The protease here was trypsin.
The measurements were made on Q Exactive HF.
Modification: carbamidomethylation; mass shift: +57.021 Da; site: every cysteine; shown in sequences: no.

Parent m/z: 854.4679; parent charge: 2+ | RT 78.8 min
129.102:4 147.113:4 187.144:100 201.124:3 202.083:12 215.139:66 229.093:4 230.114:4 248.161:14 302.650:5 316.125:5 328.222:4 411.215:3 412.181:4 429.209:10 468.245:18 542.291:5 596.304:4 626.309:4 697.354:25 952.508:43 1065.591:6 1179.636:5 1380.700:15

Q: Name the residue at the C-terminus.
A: Lysine, written K.

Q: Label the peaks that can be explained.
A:
  147.11 y1 +K
  248.16 y2 +T
  468.25 y4 +GY
  596.30 y5 +Q
  697.35 y6 +T
  952.51 y9 +VGV
  1065.59 y10 +I
  1179.64 y11 +N
  1380.70 y13 +SN
  215.14 b2 +TL
  328.22 b3 +I
  129.10 y1-H2O
  626.31 b6-NH3
  187.14 a2
  201.12 int. IS
  202.08 int. SN
  229.09 int. NN
  230.11 int. TQ
  316.13 int. SNN
  429.21 int. ISNN

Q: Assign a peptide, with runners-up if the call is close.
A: TLISNNIVGVTQGYTK
Probability: 99%
Other possibilities: none close

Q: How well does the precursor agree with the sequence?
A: Theoretical m/z = 854.4674, thus error = +0.6 ppm.

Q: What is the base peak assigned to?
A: For m/z 187.144, the assignment is a2: the first 2 residues (TL), charge 1+, minus CO.

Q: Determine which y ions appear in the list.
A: y1, y2, y4, y5, y6, y9, y10, y11 and y13.